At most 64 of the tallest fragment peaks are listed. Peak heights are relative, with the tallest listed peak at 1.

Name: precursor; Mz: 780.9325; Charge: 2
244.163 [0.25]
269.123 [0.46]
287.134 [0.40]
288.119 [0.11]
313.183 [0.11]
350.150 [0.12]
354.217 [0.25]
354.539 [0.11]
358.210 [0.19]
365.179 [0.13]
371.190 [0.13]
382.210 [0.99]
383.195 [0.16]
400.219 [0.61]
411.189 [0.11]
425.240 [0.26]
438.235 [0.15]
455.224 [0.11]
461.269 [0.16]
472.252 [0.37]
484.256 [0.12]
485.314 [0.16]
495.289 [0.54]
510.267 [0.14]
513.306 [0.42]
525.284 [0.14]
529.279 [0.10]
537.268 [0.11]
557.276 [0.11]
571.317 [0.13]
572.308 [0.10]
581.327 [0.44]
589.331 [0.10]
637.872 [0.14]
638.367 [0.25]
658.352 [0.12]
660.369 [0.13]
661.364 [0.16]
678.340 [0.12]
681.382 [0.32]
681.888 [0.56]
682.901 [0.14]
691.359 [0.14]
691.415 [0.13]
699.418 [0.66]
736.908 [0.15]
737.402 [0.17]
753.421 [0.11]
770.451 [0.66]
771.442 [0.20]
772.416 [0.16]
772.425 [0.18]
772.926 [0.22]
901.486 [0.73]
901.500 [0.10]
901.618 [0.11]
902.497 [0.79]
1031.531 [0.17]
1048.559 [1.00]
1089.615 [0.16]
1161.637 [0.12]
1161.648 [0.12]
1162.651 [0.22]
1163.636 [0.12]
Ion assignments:
244.16 y2 +PK
358.21 y3 +N
472.25 y4 +N
571.32 y5 +V
699.42 y6 +K
770.45 y7 +A
901.49 y8 +M
1048.56 y9 +F
1161.65 y10 +L
581.33 y10^2+
637.87 y11^2+ +I
681.38 y12^2+ +S
287.13 b3 +AQS
400.22 b4 +I
513.31 b5 +L
660.37 b6 +F
1089.62 b10
455.22 y4-NH3
753.42 y7-NH3
1031.53 y9-NH3
736.91 y13-NH3^2+
269.12 b3-H2O
382.21 b4-H2O
383.20 b4-NH3
495.29 b5-H2O
772.42 prec-NH3^2+
902.50 y8 iso1
Best match: AQSILFMAKVNNPK
ID confidence: 99%
Alternative assignments: nothing close
PTMs: none | Formula: C70H117N19O19S | Monoisotopic mass: 1559.8494 Da | Precursor error: +0.7 ppm | Share of listed intensity explained: 64% | Protein: Serine protease inhibitor A3K (Serpina3k, P07759) | Protein's organism: Mus musculus

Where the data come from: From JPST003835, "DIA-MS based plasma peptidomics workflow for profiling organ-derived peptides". Taxon: Mus musculus. Experimental condition: material: plasma; extract: endogenous peptide extract. The experiment did not involve protease digestion of the sample. Data acquired on timsTOF HT.